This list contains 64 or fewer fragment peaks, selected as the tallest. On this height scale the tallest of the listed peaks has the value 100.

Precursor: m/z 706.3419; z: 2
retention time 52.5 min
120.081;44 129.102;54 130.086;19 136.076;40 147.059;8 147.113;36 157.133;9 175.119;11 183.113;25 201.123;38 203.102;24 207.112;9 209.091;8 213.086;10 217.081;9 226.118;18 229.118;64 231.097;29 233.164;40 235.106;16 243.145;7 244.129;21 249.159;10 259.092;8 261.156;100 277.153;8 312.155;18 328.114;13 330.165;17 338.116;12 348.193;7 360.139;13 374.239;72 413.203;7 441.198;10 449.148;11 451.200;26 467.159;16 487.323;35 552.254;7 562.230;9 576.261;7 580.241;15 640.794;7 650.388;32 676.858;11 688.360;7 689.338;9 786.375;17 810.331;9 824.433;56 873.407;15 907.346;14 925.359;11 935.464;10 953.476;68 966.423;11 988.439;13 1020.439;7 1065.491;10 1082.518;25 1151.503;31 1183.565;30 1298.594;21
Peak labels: 261.156 y2, 374.239 y3, 953.476 y7, 229.118 b2, 824.433 y6, 129.102 y1-H2O, 136.076 immonium Y, 201.123 a2, 147.113 y1, 487.323 y4, 650.388 y5, 1183.565 y9, 231.097 int. TE, 451.200 int. C(+71.04)YI, 1082.518 y8, 203.102 int. TE-CO, 1298.594 y10, 244.129 y2-NH3, 130.086 y1-NH3, 312.155 b3-H2O, 330.165 b3, 467.159 int. EC(+71.04)Y, 580.241 int. EC(+71.04)YI, 907.346 b7-H2O, 360.139 int. TEE, 338.116 int. C(+71.04)Y, 449.148 int. EC(+71.04)Y-H2O, 925.359 b7, 441.198 b4-H2O, 1065.491 y8-NH3, 935.464 y7-H2O, 249.159 int. YI-CO, 213.086 int. TE-H2O, 217.081 int. DT, 277.153 int. YI, 259.092 int. EE, 1020.439 b8-H2O, 640.794 y10-H2O 2+, 243.145 y2-H2O
Assignment: LDTEEC(+71.04)YIINK - 90%
Modified residues: propionamide on C6
Intensity explained: 74%
Cleavages seen: 10 of 10
Source protein: Dipeptidyl peptidase IV (PBR_2849, D8DT96)
Protein's organism: Segatella baroniae
Measured neutral mass: 1410.669 Da
Order not shown by the fragments: none

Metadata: Sample: Segatella baroniae B14. Recorded for this sample: strain: B14; material: cells; medium: M2-B. Proteins were proteolysed with trypsin. The peptide ions were fragmented by HCD; the mass spectrometer was Q Exactive HF.